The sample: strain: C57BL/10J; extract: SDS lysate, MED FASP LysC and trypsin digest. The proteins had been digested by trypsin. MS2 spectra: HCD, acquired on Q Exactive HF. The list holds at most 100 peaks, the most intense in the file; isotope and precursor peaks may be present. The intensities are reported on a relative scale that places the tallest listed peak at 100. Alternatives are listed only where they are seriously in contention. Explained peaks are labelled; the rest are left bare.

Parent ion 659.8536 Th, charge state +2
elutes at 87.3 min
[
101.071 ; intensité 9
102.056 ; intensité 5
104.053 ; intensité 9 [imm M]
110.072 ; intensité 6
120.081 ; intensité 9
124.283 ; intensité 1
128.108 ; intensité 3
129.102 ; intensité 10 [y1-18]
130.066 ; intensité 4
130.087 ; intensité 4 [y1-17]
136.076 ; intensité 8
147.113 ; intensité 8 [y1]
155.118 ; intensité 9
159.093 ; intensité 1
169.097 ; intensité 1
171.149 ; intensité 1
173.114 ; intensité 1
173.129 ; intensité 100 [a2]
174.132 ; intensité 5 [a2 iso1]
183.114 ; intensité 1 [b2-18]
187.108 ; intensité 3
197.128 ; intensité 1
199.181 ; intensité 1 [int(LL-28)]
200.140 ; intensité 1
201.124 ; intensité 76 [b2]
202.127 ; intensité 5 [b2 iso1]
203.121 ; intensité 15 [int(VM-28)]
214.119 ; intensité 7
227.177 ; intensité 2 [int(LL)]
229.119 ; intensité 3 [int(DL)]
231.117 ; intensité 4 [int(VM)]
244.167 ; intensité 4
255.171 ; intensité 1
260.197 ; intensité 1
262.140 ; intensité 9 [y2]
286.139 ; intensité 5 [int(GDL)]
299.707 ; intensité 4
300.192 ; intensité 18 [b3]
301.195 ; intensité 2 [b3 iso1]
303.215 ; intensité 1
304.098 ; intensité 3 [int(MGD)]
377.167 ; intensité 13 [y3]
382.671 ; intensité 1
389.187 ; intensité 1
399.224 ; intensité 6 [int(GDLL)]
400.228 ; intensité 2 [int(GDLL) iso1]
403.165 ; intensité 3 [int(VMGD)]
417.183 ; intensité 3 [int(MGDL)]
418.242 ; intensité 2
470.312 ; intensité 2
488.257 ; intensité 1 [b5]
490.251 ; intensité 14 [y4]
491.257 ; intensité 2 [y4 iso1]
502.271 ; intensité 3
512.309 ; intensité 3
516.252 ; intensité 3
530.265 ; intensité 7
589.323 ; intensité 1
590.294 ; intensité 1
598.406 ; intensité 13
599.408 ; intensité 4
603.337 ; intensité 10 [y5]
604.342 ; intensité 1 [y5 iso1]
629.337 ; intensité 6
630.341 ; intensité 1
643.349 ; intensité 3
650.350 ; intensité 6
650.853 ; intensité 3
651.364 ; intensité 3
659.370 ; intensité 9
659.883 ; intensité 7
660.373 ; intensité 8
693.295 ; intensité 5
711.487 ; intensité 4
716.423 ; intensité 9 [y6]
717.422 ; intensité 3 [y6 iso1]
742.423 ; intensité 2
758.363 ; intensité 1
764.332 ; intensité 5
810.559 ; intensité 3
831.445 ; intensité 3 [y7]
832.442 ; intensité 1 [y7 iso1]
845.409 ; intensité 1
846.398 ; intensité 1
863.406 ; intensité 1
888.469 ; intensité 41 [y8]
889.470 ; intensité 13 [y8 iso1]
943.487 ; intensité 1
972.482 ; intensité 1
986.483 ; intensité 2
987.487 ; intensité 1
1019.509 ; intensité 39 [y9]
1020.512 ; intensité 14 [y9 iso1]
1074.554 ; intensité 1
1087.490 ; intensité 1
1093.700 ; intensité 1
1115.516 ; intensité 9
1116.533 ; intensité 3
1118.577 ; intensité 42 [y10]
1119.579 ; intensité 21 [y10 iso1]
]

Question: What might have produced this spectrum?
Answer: TVVMGDLLIDDK
Reliability: 99%
Probably mixed in: GDYFRYLAEVACGDDRK (3+), giving y2 303.215, y3 418.242, y5 590.294, y6 693.295, y7 764.332, y8 863.406, b9 1115.516